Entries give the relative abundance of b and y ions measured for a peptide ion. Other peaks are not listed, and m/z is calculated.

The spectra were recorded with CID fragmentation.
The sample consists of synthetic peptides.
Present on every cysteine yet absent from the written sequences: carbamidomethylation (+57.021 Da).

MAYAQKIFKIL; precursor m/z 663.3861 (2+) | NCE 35
203.085 30 b2
245.186 60 y2
366.148 110 b3
373.281 50 y3
437.185 40 b4
477.249 30 b8^2
480.816 20 y8^2
520.349 60 y4
541.297 150 b9^2
562.347 110 y9^2
565.244 50 b5
597.866 999 y10^2
633.433 30 y5
693.339 30 b6
761.528 60 y6
806.423 120 b7
889.587 30 y7
953.491 200 b8
960.624 50 y8
1081.586 130 b9
1123.687 30 y9

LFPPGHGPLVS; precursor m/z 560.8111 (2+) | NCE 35
205.118 60 y2
358.213 350 b3
382.208 20 y8^2
402.214 30 b8^2
415.255 40 y4
430.735 20 y9^2
455.265 140 b4
458.756 659 b9^2
472.277 90 y5
504.269 80 y10^2
508.290 959 b10^2
512.287 30 b5
609.336 40 y6
649.346 140 b6
666.357 40 y7
706.367 70 b7
763.410 999 y8
803.420 10 b8
916.504 180 b9
1015.572 40 b10

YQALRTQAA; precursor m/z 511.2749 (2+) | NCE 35
161.092 24 y2
292.129 411 b2
330.195 47 y6^2
363.166 129 b3
390.198 35 y4
429.743 35 y8^2
431.233 153 b7^2
466.751 458 b8^2
476.250 71 b4
546.299 141 y5
632.352 94 b5
659.383 188 y6
730.421 999 y7
733.399 47 b6
861.458 106 b7

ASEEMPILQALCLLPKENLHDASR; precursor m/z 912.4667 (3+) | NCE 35
417.162 10 b4
548.202 40 b5
583.799 50 y10^2
585.274 10 y5
640.341 20 y11^2
776.899 30 y13^2
812.401 10 y7
868.959 50 y15^2
871.423 20 b8
932.989 50 y16^2
989.531 60 y17^2
1046.073 20 y18^2
1094.599 999 y19^2
1160.119 140 y20^2
1166.591 10 y10
1224.641 80 y21^2
1289.162 20 y22^2

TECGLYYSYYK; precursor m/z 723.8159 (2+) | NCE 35
231.098 80 b2
310.176 130 y2
391.128 80 b3
448.150 20 b4
473.239 200 y3
500.245 20 y7^2
560.271 340 y4
561.234 290 b5
608.771 999 y9^2
673.292 40 y10^2
886.398 719 y6
887.360 410 b7
974.392 60 b8
999.482 90 y7
1056.504 420 y8
1137.456 80 b9
1216.534 679 y9
1300.519 80 b10